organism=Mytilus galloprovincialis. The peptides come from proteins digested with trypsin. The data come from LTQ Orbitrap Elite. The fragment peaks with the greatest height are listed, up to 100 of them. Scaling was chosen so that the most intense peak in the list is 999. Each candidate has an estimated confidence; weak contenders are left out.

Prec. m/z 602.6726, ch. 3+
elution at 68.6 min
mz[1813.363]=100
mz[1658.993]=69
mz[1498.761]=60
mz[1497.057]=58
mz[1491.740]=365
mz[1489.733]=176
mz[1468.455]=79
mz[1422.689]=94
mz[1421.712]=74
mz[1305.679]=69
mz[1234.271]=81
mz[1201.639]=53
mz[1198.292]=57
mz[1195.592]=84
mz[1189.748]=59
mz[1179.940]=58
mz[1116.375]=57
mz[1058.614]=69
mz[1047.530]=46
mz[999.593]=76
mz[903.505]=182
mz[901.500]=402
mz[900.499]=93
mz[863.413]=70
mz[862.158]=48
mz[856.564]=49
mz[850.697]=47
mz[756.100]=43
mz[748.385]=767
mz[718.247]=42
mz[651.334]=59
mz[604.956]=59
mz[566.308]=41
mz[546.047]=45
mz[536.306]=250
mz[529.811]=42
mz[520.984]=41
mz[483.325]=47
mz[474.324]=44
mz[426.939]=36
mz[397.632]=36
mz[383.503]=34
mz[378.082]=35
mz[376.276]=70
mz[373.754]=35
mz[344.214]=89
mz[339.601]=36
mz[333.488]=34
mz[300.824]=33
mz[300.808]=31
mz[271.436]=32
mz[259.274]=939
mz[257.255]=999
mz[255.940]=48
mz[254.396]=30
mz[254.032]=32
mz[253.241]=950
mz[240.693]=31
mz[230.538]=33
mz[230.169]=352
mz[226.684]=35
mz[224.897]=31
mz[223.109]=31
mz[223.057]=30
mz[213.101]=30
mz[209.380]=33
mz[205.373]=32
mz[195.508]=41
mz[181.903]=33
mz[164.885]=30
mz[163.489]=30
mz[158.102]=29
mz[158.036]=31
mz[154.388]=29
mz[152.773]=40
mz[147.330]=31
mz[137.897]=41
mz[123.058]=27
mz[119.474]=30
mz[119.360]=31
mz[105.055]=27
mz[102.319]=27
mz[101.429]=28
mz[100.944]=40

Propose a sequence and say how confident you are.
{"(tmt)-NLK(tmt)EDPDC(cam)K(tmt)": "high, 99%"}

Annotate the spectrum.
376.276 is y1, 536.306 is y2, 651.334 is y3, 748.385 is y4, 863.413 is y5, 344.214 is b1, 1058.614 is b5, 529.811 is b5^2, 903.505 is precursor^2, 230.169 is tag ion